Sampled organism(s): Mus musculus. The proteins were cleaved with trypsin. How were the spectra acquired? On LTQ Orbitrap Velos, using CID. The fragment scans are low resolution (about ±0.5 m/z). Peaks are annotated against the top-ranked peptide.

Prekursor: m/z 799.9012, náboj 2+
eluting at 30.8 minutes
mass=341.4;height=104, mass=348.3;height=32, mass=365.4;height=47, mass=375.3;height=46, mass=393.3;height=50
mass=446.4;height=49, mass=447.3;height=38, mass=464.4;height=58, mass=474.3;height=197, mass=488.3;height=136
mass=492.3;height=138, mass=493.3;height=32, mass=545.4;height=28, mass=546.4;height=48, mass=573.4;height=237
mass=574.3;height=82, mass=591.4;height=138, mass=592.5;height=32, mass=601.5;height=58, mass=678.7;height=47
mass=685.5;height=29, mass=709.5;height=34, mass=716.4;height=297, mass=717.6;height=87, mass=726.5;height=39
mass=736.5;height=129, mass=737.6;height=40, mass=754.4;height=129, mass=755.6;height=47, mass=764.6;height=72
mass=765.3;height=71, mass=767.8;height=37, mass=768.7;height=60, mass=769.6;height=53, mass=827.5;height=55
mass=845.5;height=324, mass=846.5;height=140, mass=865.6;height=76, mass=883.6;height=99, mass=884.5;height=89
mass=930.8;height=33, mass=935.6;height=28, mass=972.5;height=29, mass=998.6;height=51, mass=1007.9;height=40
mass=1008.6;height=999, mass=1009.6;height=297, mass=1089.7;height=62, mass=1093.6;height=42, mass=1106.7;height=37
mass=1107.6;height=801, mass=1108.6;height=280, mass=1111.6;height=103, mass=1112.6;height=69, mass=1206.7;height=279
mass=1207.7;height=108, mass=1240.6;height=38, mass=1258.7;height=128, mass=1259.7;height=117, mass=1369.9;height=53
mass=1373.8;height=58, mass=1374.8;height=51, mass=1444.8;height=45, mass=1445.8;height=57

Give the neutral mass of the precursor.
The calculation (m/z − 1.00728) × 2 returns 1597.788 Da.

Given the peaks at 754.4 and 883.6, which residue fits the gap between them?
The gap equals 129.2 and corresponds to glutamate (E), which has a residue mass of 129.0.

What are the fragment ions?
341.4 is y3+, 488.3 is y4+, 601.5 is y5+, 716.4 is y6+, 845.5 is y7+, 1008.6 is y8+, 1107.6 is y9+, 1206.7 is y10+, 1369.9 is y11+, 685.5 is y11++, 393.3 is b4+, 492.3 is b5+, 591.4 is b6+, 754.4 is b7+, 883.6 is b8+, 998.6 is b9+, 1111.6 is b10+, 1258.7 is b11+, 1373.8 is b12+, 1444.8 is b13+, 827.5 is y7-H2O+, 1089.7 is y9-H2O+, 375.3 is b4-H2O+, 474.3 is b5-H2O+, 573.4 is b6-H2O+, 736.5 is b7-H2O+, 865.6 is b8-H2O+, 1093.6 is b10-H2O+, 1240.6 is b11-H2O+, 365.4 is a4+, 464.4 is a5+, 726.5 is a7+, 493.3 is b5+ isotope, 574.3 is b6-H2O+ isotope, 592.5 is b6+ isotope, 717.6 is y6+ isotope, 737.6 is b7-H2O+ isotope, 755.6 is b7+ isotope, 846.5 is y7+ isotope, 1009.6 is y8+ isotope, 1108.6 is y9+ isotope, 1112.6 is b10+ isotope, 1207.7 is y10+ isotope, 1259.7 is b11+ isotope, 1374.8 is b12+ isotope

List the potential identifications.
GTAYVVYEDIFDAK[Label:13C(6)15N(2)]
Confidence: 99%